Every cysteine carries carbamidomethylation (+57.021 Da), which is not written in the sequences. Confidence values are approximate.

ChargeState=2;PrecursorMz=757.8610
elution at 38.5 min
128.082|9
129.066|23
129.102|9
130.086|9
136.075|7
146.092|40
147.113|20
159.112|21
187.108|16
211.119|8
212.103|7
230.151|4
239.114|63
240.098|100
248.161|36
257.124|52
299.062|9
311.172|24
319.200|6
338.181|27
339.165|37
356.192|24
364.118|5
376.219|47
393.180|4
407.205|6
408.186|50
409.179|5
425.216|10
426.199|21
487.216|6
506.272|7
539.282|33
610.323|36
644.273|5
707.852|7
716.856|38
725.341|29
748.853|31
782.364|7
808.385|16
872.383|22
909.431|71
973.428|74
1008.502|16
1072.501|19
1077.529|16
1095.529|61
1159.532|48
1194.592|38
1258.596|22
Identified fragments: 129.066 [internal GA], 129.102 [y(1)-H2O], 130.086 [y(1)-NH3], 136.075 [Imm-Y], 147.113 [y(1)], 159.112 [internal VS-CO], 187.108 [internal VS], 230.151 [y(2)-H2O], 239.114 [b(2)-H2O], 240.098 [b(2)-NH3], 248.161 [y(2)], 257.124 [b(2)], 319.200 [y(3)], 338.181 [b(3)-H2O], 339.165 [b(3)-NH3], 356.192 [b(3)], 364.118 [internal TM[Oxidation]D], 376.219 [y(4)], 425.216 [b(4)-H2O], 426.199 [b(4)-NH3], 487.216 [y(9)(2+)], 539.282 [y(5)], 610.323 [y(6)], 725.341 [y(7)], 748.853 [precursor-H2O(2+)], 808.385 [y(8)-CH4SO], 872.383 [y(8)], 909.431 [y(9)-CH4SO], 973.428 [y(9)], 1008.502 [y(10)-CH4SO], 1072.501 [y(10)], 1095.529 [y(11)-CH4SO], 1159.532 [y(11)], 1258.596 [y(12)]
Putative peptide: QQVSVTM[Oxidation]DAYGATK (99%)
Modified residues: oxidation on M7; Share of listed intensity explained: 78%; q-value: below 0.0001; Protein: UDP-glucose 6-dehydrogenase (LOC101263958, A0A3Q7F9B8); Location: 399-412; Protein's organism: Solanum lycopersicum

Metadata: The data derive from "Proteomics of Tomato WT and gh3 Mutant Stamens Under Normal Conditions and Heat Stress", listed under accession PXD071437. Biological source: Solanum lycopersicum. Conditions of this sample: strain: Micro-Tom; material: stamens from 10 mm floral buds. The proteins had been digested by trypsin. Instrument of acquisition: Q Exactive.